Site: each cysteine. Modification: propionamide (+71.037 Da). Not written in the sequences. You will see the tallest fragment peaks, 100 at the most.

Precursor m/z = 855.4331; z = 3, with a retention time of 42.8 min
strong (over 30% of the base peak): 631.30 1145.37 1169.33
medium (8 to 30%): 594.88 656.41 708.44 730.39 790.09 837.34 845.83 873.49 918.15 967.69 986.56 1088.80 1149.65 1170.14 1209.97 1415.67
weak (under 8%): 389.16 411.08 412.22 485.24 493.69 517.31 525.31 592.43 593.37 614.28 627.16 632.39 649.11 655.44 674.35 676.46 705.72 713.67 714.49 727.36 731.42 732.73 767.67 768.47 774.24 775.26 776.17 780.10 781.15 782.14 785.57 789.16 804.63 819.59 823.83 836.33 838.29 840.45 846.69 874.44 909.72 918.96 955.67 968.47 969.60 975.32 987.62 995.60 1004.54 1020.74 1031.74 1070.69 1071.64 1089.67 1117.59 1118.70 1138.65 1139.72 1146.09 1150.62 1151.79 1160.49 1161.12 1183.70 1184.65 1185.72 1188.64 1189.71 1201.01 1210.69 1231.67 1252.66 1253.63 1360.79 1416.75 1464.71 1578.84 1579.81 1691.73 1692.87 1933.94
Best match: NIPTVNENLE[Methyl]NYYLE[Methyl]VNQLEK
Est. probability: 85%
Lower-ranked matches: nothing close
Modified residues: methylation on E10 and methylation on E15
Elemental formula: C114H178N28O39
Precursor error: -1.2 ppm
Source protein: Lumican (LUM, P51884)
Protein positions: 268-288
Precursor neutral mass: 2563.277 Da
Residues whose order the peaks leave open: N1-I2, P3-V5, N6-E7, N8-L9
Assignments:
- 389.16: y3
- 517.31: y4
- 525.31: b5
- 614.28: y5-NH3
- 631.30: y5
- 632.39: y5 isotope
- 708.44: b12++
- 730.39: y6
- 731.42: y6 isotope
- 768.47: b7
- 785.57: y12++
- 790.09: b13++
- 837.34: b14-H2O++
- 873.49: y7
- 874.44: y7 isotope
- 918.15: b15++
- 967.69: b16++
- 986.56: y8
- 987.62: y8 isotope
- 995.60: b9
- 1020.74: y16++
- 1088.80: b18++
- 1138.65: b10
- 1139.72: b10 isotope
- 1145.37: b19++
- 1149.65: y9
- 1150.62: y9 isotope
- 1169.33: y19++
- 1209.97: b20++
- 1252.66: b11
- 1253.63: b11 isotope
- 1415.67: b12
- 1416.75: b12 isotope
- 1578.84: b13
- 1579.81: b13 isotope
- 1691.73: b14
- 1692.87: b14 isotope
- 1933.94: b16

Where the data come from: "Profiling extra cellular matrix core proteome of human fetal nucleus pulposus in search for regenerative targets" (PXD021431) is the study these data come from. Species: Homo sapiens. Recorded for this sample: material: nucleus pulposus tissue; extract: total protein (RIPA and 2% SDS), SDS-PAGE pre-fractionated. The digesting enzyme was trypsin. Data were collected with CID fragmentation on LTQ Orbitrap Velos. Low-resolution MS/MS; allow 0.5 m/z on fragment masses.